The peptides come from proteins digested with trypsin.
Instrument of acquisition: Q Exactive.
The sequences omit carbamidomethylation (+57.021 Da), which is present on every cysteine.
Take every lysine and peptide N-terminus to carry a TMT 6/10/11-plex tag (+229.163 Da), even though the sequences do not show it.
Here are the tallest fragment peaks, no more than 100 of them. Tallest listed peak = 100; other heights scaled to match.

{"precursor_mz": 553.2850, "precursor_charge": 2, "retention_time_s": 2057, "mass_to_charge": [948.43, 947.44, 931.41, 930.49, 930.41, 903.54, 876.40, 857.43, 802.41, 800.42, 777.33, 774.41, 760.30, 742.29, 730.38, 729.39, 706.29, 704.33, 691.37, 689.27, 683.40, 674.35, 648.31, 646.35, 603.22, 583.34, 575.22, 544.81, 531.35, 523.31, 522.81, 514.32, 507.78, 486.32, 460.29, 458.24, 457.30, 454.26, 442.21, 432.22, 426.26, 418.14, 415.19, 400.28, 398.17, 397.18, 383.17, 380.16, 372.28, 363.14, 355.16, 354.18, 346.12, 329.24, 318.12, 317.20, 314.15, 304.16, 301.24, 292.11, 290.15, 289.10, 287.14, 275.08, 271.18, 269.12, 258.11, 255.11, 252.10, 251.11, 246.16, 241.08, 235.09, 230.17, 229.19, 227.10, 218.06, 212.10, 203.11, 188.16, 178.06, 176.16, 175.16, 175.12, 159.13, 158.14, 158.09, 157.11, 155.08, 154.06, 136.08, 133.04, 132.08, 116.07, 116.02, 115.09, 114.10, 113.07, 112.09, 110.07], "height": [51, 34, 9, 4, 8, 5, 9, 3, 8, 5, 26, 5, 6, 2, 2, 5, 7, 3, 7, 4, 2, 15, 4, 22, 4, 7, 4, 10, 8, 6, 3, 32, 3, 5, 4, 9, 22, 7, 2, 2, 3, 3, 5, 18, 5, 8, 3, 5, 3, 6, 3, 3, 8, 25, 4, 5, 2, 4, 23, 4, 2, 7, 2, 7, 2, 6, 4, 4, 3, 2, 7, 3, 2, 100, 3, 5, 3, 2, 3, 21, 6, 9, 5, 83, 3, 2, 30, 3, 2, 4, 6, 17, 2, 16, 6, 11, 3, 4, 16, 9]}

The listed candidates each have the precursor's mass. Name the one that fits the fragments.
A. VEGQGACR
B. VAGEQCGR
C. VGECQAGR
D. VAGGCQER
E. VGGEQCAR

Option D. Matches among the b and y ions: 3 for A, 6 for B, 3 for C, 11 for D and 4 for E.

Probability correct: 99%
Annotated peaks: imm(R-NH3) 112.09; imm(C(cam)) 133.04; y1-H2O 157.11; y1-NH3 158.09; y1 175.12; intact tag 230.17; internal GGC 275.08; y2-NH3 287.14; a1 301.24; y2 304.16; b1 329.24; internal GCQ 346.12; a2 372.28; b2 400.28; y3-NH3 415.19; internal CQE 418.14; y3 432.22; b3 457.30; a4 486.32; b4 514.32; y4-NH3 575.22; a5 646.35; b5 674.35; y6-NH3 689.27; y6 706.29; y7-NH3 760.30; a6 774.41; y7 777.33; b6 802.41